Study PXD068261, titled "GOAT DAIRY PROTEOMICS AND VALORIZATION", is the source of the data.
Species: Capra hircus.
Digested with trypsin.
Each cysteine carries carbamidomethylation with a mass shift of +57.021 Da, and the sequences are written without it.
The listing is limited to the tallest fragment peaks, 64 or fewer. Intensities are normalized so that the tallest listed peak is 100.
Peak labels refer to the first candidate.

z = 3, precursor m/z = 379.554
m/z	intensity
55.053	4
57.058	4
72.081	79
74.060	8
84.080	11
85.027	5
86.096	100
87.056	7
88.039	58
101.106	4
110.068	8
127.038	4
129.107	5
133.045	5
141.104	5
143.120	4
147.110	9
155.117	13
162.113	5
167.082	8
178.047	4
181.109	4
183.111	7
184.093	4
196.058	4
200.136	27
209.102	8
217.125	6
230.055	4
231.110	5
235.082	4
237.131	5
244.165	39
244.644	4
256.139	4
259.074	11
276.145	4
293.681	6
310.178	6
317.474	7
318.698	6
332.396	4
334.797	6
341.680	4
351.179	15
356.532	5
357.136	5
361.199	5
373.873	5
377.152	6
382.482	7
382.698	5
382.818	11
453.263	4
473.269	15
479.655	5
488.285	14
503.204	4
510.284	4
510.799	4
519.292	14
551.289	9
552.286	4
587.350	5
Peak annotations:
- 147.110: y1 +K
- 74.060: y1(2+)
- 244.165: y2 +P
- 473.269: y4 +TQ
- 293.681: y5(2+) +L
- 519.292: y9(2+)
- 351.179: b3 +VNH
- 551.289: b5 +VT
- 276.145: b5(2+)
- 453.263: y8-H2O(2+)
- 510.284: y9-H2O(2+)
- 373.873: prec-NH3(3+)
- 72.081: immonium V
- 84.080: immonium K-NH3
- 86.096: immonium L/I
- 87.056: immonium N
- 101.106: immonium K
Peptide candidates:
- VNHVTLTQPK, 0.90
Backbone bonds with an ion: 6 of 9
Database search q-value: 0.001
Precursor neutral mass: 1135.640 Da
Order taken from the database: N2-H3, V4-T5, T7-Q8